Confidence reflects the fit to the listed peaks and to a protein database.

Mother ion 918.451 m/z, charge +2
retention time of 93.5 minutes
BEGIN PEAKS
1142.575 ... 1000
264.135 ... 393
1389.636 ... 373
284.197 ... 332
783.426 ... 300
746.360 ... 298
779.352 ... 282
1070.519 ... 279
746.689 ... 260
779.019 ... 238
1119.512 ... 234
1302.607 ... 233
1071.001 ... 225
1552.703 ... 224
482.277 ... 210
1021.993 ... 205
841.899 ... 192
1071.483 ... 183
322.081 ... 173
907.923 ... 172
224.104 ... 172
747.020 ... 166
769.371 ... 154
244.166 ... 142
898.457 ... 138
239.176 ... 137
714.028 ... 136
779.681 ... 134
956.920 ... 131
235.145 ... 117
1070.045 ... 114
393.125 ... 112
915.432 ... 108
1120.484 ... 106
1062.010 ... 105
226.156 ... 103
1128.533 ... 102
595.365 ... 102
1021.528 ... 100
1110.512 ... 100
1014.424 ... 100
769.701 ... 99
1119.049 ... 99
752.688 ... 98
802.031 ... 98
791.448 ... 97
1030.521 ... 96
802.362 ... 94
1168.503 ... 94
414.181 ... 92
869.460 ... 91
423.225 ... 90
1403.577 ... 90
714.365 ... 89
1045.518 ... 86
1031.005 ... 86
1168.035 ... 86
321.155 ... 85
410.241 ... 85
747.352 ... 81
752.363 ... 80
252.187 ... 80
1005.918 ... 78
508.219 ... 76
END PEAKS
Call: IAVYSC[Carbamidomethyl]PFDGMITETK[Label:2H(4)] - 99%
Monoisotopic mass: 1834.8783 Da; Backbone bonds with an ion: 11 of 15; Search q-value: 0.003
Peaks accounted for:
252.19	y2
284.20	b3
482.28	y4
595.37	y5
783.43	y7
898.46	y8
1045.52	y9
1110.51	b10
1142.58	y10
1302.61	y11
1389.64	y12
1552.70	y13

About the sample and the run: The sample analysed here came from Homo sapiens. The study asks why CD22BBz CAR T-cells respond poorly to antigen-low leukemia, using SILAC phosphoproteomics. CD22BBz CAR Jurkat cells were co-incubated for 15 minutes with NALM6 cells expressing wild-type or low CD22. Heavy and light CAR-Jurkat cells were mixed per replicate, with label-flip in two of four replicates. Sample conditions: strain: Jurkat (CD22BBz CAR clone) co-incubated with NALM6; material: cells; time: 15 min co-incubation; extract: phosphopeptides (TiO2 and Fe-NTA enrichment); fraction: high pH fraction 11. Protein digestion was performed with trypsin. MS/MS on Q Exactive HF-X, fragmentation by HCD.